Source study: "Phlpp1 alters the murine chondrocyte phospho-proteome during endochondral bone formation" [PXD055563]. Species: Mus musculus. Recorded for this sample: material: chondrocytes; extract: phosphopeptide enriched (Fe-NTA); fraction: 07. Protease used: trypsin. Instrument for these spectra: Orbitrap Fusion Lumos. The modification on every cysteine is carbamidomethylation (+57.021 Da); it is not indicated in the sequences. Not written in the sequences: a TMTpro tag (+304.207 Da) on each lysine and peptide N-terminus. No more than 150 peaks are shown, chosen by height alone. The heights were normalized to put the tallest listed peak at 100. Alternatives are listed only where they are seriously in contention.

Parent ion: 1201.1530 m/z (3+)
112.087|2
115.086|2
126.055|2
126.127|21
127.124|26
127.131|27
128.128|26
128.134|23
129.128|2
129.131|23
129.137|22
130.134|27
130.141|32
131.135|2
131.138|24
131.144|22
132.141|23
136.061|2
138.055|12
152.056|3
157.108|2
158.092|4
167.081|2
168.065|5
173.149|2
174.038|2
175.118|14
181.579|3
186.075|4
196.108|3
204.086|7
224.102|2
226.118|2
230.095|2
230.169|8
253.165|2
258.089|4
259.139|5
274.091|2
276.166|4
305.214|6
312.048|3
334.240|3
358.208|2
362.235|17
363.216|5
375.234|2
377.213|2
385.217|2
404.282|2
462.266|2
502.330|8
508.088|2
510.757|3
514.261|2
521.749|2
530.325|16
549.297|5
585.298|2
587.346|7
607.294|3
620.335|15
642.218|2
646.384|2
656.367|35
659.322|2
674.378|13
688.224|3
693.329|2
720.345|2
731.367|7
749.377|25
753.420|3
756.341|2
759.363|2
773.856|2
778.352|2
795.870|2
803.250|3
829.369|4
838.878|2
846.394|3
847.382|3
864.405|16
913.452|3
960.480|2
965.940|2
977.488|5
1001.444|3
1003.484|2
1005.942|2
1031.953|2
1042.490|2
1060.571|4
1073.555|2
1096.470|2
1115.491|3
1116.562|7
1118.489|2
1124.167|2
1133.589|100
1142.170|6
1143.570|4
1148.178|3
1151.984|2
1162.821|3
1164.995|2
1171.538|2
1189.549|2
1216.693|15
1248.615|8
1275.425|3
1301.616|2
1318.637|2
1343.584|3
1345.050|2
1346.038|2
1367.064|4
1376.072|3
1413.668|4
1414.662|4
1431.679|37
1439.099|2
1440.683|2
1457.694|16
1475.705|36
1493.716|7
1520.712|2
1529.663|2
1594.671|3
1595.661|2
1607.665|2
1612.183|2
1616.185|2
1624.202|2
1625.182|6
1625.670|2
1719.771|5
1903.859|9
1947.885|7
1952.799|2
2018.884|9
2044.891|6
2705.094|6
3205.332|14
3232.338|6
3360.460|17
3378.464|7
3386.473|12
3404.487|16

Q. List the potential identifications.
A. GPAGS[Phospho]PCEEGDDVEEDGTS[Phospho]DLRDEASSVTR (0.95) or GPAGS[Phospho]PCEEGDDVEEDGT[Phospho]SDLRDEASSVTR (0.05)
These differ only in where the modification sits.

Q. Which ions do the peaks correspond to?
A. y10 at 1133.589, y14-H3PO4 at 1475.705, b5-H3PO4 at 656.367, reporter ion at 130.141, reporter ion at 127.131, reporter ion at 130.134, reporter ion at 128.128, reporter ion at 127.124, y7 at 749.377, reporter ion at 131.138, reporter ion at 132.141, reporter ion at 129.131, reporter ion at 128.134, reporter ion at 129.137, reporter ion at 131.144, reporter ion at 126.127, b1 at 362.235, y8 at 864.405, b3 at 530.325, y6 at 620.335, y1 at 175.118, y11 at 1248.615, a3 at 502.330, y18-H3PO4 at 1947.885, y7-H2O at 731.367, y10-NH3 at 1116.562, b4 at 587.346, whole tag at 305.214, y2-NH3 at 259.139, y5 at 549.297, y16-H3PO4 at 1719.771, y2 at 276.166, int. PC at 258.089, y1-NH3 at 158.092, int. PCEEGD at 688.224, y8-H2O at 846.394, y9(2+) at 510.757, b11-H3PO4 at 1343.584, b7-H3PO4 at 913.452, a1 at 334.240, y8-NH3 at 847.382, b6-H3PO4 at 753.420, y3 at 375.234, b8-H3PO4 at 1042.490, y19-H3PO4(2+) at 1031.953, y12-H3PO4(2+) at 659.322, y4 at 462.266, y1-H2O at 157.108, int. DLR at 385.217, b9-H3PO4 at 1171.538, int. LRDE at 514.261, reporter ion at 129.128, y9-NH3 at 1003.484, y15-H3PO4(2+) at 795.870, int. PC-CO at 230.095, reporter ion at 131.135, int. PAG at 226.118, imm R-NH3 at 112.087, y3-NH3 at 358.208

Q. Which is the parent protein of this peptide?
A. Zinc finger CCCH domain-containing protein 18 (Zc3h18, Q0P678), residues 88 to 117.

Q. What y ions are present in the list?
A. y1, y2, y3, y4, y5, y6, y7, y8, y9, y10 and y11.

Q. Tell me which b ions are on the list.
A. b1, b3 and b4.